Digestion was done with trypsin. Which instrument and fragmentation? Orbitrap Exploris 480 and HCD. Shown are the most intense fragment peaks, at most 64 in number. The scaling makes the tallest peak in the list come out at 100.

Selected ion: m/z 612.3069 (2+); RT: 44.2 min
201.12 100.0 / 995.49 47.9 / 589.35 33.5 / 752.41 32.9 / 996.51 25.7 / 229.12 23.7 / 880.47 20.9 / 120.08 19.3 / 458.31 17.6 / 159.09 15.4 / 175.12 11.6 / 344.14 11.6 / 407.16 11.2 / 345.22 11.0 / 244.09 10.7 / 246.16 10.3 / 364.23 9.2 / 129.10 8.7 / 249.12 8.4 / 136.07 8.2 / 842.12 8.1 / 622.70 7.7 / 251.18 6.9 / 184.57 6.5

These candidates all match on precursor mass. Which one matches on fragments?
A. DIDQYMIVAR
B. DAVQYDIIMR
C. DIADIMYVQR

It is A, DIDQYMIVAR. The counts of b and y ions that match are 10 for A, 1 for B and 3 for C.

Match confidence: 99%
Marked peaks:
mz,ion
136.07,Imm-Y
175.12,y1
201.12,a2
229.12,b2
244.09,internal DQ
246.16,y2
344.14,b3
345.22,y3
407.16,internal DQY
458.31,y4
589.35,y5
752.41,y6
880.47,y7
995.49,y8